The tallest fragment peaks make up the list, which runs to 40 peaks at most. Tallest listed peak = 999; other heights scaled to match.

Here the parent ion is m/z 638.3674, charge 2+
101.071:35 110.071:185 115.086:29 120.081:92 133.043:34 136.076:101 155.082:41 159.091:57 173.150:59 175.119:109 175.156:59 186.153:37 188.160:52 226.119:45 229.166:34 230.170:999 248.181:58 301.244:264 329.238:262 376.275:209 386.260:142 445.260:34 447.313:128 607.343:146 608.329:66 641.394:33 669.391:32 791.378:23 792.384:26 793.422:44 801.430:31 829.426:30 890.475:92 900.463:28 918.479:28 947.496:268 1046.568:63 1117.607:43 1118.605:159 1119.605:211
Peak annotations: y1+ 376.275, y2+ 447.313, y3+ 607.343, y4+ 793.422, y5+ 890.475, y6+ 947.496, b1+ 329.238, b2+ 386.260, b4+ 669.391, b5+ 829.426, b6+ 900.463, a1+ 301.244, a4+ 641.394, a5+ 801.430, imm(C(cam)) 133.043, imm(W) 159.091, intact tag 230.170
Peptide candidates:
- [TMT6plex]-VGPWC[Carbamidomethyl]AK[TMT6plex] (confidence 0.99)
Theoretical neutral mass: 1274.7211 Da | Share of listed intensity explained: 64% | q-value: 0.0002 | Neutral mass: 1274.720 Da

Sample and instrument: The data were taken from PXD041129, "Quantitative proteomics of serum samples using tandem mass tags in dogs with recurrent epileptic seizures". The sample under study is from Canis lupus. Serum proteins reduced, alkylated, acetone precipitated, trypsin digested, TMT six-plex labeled, combined with internal standard pool; nanoLC C18 120 min gradient, Q Exactive Plus DDA Top8. Sample conditions: material: serum. Cleaved with trypsin.